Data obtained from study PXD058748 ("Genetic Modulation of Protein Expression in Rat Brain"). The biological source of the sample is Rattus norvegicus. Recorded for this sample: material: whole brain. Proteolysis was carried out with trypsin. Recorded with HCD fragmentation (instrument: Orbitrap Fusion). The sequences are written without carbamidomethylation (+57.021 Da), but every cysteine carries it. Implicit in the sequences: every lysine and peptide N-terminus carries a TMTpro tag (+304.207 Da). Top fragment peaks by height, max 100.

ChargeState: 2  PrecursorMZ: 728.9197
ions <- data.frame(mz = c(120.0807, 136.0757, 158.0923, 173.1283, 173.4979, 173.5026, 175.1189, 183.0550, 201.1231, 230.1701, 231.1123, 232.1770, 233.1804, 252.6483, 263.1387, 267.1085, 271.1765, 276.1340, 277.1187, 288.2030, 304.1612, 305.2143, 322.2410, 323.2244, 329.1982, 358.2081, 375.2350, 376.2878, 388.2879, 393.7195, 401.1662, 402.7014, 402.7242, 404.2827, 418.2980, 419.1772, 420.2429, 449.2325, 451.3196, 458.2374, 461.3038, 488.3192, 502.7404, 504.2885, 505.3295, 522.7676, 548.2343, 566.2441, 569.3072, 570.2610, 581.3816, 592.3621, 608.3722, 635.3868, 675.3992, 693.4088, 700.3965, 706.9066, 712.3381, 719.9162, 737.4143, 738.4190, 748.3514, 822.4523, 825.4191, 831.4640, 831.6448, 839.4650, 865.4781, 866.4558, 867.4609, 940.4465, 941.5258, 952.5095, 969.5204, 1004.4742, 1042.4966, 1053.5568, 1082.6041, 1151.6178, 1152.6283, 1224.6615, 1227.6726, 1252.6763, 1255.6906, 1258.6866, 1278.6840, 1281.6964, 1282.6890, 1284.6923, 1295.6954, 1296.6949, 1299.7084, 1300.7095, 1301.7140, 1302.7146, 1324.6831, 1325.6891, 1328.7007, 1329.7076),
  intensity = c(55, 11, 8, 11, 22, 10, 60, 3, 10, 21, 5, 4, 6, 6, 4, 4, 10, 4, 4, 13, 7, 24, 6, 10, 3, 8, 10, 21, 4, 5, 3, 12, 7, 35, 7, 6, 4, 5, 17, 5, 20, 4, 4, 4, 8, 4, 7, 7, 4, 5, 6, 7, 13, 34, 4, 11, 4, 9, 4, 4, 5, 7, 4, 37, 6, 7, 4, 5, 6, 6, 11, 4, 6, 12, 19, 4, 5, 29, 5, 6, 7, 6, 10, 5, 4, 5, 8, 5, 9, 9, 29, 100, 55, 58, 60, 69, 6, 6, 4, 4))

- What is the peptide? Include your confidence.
  - VTSTEFISLR, 99%

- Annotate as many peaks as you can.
  - immonium F, 120.0807
- y1-NH3, 158.0923
- y1, 175.1189
- y2-NH3, 271.1765
- y2, 288.2030
- tag ion, 305.2143
- y3-NH3, 358.2081
- y3, 375.2350
- a1, 376.2878
- b1, 404.2827
- int. TSTE, 419.1772
- y4, 488.3192
- b2, 505.3295
- b3, 592.3621
- y5, 635.3868
- b4-H2O, 675.3992
- b4, 693.4088
- precursor-H2O^2, 719.9162
- b5, 822.4523
- y7, 865.4781
- a6, 941.5258
- y8, 952.5095
- b6, 969.5204
- y9, 1053.5568
- b7, 1082.6041
- b8-H2O, 1151.6178
- b8-H2O isotope, 1152.6283

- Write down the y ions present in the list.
  y1, y2, y3, y4, y5, y7, y8 and y9.

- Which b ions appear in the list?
  b1, b2, b3, b4, b5, b6 and b7.

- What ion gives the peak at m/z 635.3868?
  The ion observed at m/z 635.3868 is y5. It represents the last 5 residues (FISLR), charge 1+.

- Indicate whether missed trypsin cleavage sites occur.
  Zero.